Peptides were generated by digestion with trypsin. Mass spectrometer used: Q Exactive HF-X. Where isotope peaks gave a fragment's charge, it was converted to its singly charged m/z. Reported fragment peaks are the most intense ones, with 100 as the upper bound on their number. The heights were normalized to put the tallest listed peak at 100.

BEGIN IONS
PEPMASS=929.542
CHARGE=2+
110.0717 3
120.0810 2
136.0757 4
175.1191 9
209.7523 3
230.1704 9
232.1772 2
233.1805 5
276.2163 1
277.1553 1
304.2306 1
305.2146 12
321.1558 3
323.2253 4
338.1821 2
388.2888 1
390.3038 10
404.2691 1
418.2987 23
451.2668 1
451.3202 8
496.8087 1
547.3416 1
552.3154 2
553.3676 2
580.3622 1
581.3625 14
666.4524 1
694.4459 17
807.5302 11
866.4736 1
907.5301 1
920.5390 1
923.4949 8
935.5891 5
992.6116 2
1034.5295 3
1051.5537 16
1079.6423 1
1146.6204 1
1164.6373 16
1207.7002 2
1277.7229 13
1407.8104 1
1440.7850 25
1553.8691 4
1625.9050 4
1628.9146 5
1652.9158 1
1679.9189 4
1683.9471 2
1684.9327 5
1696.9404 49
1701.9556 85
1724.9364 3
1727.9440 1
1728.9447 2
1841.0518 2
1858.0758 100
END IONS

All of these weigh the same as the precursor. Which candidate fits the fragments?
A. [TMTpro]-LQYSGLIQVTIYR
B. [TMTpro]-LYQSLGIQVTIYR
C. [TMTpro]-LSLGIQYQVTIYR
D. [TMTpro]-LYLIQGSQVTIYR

Chosen: D ([TMTpro]-LYLIQGSQVTIYR). Matched b and y ion counts: 10 for A, 12 for B, 10 for C and 19 for D.

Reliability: 0.99
Marked peaks: y1 175.1191 | y2 338.1821 | y3 451.2668 | y4 552.3154 | y7 866.4736 | y8 923.4949 | y9 1051.5537 | y10 1164.6373 | y11 1277.7229 | y12 1440.7850 | b1 418.2987 | b2 581.3625 | b3 694.4459 | b4 807.5302 | b5 935.5891 | b6 992.6116 | b7 1079.6423 | b8 1207.7002 | b10 1407.8104 | y2-NH3 321.1558 | y9-NH3 1034.5295 | y10-H2O 1146.6204 | a1 390.3038 | a2 553.3676 | a3 666.4524 | prec-H2O^2 920.5390 | prec 1858.0758 | immonium Y 136.0757 | whole tag 305.2146